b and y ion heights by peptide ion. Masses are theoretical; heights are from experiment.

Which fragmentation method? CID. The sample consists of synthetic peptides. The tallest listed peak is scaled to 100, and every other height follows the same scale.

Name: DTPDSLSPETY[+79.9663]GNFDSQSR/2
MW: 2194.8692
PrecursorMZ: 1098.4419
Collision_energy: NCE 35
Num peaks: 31
390.210 1 y_3
477.242 8 y_4
516.194 2 b_5
592.269 7 y_5
629.278 6 b_6
692.264 1 y_11 2+
716.310 15 b_7
739.337 4 y_6
740.791 4 y_12 2+
784.307 4 y_13 2+
813.362 1 b_8
840.849 2 y_14 2+
853.380 2 y_7
884.365 5 y_15 2+
910.401 18 y_8
941.878 2 y_16 2+
942.405 5 b_9
990.405 100 y_17 2+
1040.928 10 y_18 2+
1043.453 4 b_10
1153.431 9 y_9
1254.479 12 y_10
1286.482 6 b_11
1383.521 3 y_11
1457.547 3 b_13
1480.574 99 y_12
1567.606 44 y_13
1604.615 4 b_14
1680.690 3 y_14
1719.642 5 b_15
1767.722 1 y_15

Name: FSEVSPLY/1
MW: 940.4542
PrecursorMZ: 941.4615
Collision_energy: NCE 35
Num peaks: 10
295.165 2 y_2
364.150 1 b_3
392.218 36 y_3
479.250 21 y_4
550.251 8 b_5
578.318 3 y_5
647.304 4 b_6
707.361 2 y_6
760.388 100 b_7
794.393 1 y_7

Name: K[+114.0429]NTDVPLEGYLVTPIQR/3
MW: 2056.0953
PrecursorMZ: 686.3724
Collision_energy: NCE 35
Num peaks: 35
257.161 2 y_4 2+
303.178 2 y_2
307.685 2 y_5 2+
357.188 2 b_2
385.196 1 b_6 2+
413.761 5 y_7 2+
416.262 2 y_3
458.236 1 b_3
495.293 3 y_8 2+
506.259 2 b_8 2+
513.314 100 y_4
523.803 2 y_9 2+
534.770 3 b_9 2+
573.263 4 b_4
588.325 2 y_10 2+
614.362 97 y_5
616.301 37 b_10 2+
644.867 2 y_11 2+
672.331 60 b_5
672.843 77 b_11 2+
713.430 80 y_6
722.378 91 b_12 2+
742.927 1 y_13 2+
769.384 2 b_6
772.901 81 b_13 2+
826.515 18 y_7
877.970 1 b_15 2+
882.468 3 b_7
941.999 9 b_16 2+
989.578 2 y_8
1011.511 3 b_8
1046.599 1 y_9
1068.532 3 b_9
1231.595 5 b_10
1344.679 1 b_11

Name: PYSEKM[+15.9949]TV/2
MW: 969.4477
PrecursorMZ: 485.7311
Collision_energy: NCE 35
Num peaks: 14
219.134 4 y_2
261.123 25 b_2
348.155 8 b_3
366.169 4 y_3
427.192 22 b_7 2+
437.205 5 y_7 2+
477.198 100 b_4
494.264 4 y_4
605.293 7 b_5
623.307 5 y_5
710.339 71 y_6
752.328 3 b_6
853.376 2 b_7
873.402 12 y_7

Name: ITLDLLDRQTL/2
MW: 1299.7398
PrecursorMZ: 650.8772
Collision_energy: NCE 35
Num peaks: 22
215.139 6 b_2
233.150 11 y_2
361.208 3 y_3
443.250 17 b_4
470.777 1 b_8 2+
517.309 15 y_4
534.806 23 b_9 2+
543.811 18 y_9 2+
556.334 20 b_5
585.330 100 b_10 2+
594.335 8 y_10 2+
632.336 69 y_5
669.418 12 b_6
745.420 49 y_6
784.445 9 b_7
858.504 15 y_7
940.546 22 b_8
973.531 19 y_8
1068.605 38 b_9
1086.615 16 y_9
1169.652 5 b_10
1187.663 2 y_10